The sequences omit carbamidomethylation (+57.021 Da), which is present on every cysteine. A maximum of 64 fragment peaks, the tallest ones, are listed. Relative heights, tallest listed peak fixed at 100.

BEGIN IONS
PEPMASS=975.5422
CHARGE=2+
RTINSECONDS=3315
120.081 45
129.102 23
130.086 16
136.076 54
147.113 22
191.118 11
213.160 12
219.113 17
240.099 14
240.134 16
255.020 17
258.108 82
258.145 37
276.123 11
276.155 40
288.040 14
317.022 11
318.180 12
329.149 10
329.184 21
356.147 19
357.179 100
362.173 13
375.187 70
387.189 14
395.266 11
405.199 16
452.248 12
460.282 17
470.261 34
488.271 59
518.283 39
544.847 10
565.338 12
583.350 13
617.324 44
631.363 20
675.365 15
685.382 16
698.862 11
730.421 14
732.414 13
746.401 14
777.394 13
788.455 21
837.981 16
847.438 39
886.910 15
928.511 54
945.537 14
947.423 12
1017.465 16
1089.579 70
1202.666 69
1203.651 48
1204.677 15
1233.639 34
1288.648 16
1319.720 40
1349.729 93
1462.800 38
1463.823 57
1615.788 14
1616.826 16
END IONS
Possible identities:
#1 STSVILFLNKTDILEEK 0.99
Mods: none | Elemental formula: C88H148N20O29 | Theoretical neutral mass: 1949.0721 Da | Matched intensity: 62% | Bonds covered: 13 of 16 | From protein: Guanine nucleotide-binding protein subunit alpha-15 (GNA15, P30679) | Protein's organism: Homo sapiens | Measured neutral mass: 1949.070 Da | Stretches of unproven order: S1-S3, N9-K10
Fragment ions: 357.18: b4-H2O+, 1349.73: y11+, 258.11: b3-H2O+, 375.19: b4+, 1089.58: y9+, 1202.67: y10+, 488.27: b5+, 120.08: F immonium, 276.16: y2+, 1319.72: b12+, 847.44: y7+, 518.28: y4+, 1462.80: y12+, 258.15: y2-H2O+, 470.26: b5-H2O+, 129.10: y1-H2O+, 147.11: y1+, 788.46: y13++, 631.36: y5+, 405.20: y3+, 130.09: y1-NH3+, 837.98: b15++, 675.37: y11++, 1204.68: b11+, 387.19: y3-H2O+, 746.40: y6+, 730.42: b7-H2O+, 583.35: b6-H2O+, 213.16: internal VI, 276.12: b3+

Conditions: The sample originates from Homo sapiens. Digestion was done with trypsin. Fragmentation was carried out by HCD.